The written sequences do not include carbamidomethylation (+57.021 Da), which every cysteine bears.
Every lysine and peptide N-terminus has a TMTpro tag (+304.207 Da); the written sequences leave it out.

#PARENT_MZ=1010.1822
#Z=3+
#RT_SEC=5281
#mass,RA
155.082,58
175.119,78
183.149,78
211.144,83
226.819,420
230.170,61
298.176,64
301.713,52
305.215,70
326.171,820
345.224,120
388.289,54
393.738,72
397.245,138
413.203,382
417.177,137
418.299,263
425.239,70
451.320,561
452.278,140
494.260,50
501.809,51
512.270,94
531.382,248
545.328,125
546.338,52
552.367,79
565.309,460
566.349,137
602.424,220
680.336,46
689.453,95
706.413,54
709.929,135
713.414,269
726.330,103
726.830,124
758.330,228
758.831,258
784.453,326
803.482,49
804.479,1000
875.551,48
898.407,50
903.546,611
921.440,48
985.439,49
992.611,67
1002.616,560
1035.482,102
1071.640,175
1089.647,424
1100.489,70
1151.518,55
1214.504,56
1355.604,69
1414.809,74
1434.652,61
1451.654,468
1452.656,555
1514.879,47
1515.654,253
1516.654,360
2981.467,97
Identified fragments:
175.119 → y1 +R
345.224 → y3 +AV
565.309 → y5 +GY
680.336 → y6 +D
898.407 → y8 +AM[+15.9949]
985.439 → y9 +S
1214.504 → y11 +DN
1515.654 → y14 +PGF
758.330 → y14^2
418.299 → b1 +I
531.382 → b2 +L
602.424 → b3 +A
689.453 → b4 +S
804.479 → b5 +D
903.546 → b6 +V
1002.616 → b7 +V
1089.647 → b8 +S
1414.809 → b11 +PLD
921.440 → y9-CH4SO
1035.482 → y10-CH4SO
1451.654 → y14-CH4SO
726.330 → y14-CH4SO^2
1071.640 → b8-H2O
875.551 → a6
155.082 → internal-PG
183.149 → internal-PL-CO
211.144 → internal-PL
298.176 → internal-SPL
326.171 → internal-PLD
397.245 → internal-VSPL
413.203 → internal-SPLD
417.177 → internal-PGFD
425.239 → internal-PLDV
305.215 → whole tag
726.830 → y14-CH4SO^2 iso1
758.831 → y14^2 iso1
1452.656 → y14-CH4SO iso1
1516.654 → y14 iso1
ID: ILASDVVSPLDVPGFDNSAM[+15.9949]DGYAVR
Reliability: high
Modified residues: oxidation on M20; Calculated mass: 3027.5184 Da; Precursor error: +2.1 ppm; Backbone bonds with an ion: 17 of 25; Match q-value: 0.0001; Precursor neutral mass: 3027.525 Da

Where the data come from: enzyme=trypsin. Instrument = Orbitrap Fusion Lumos.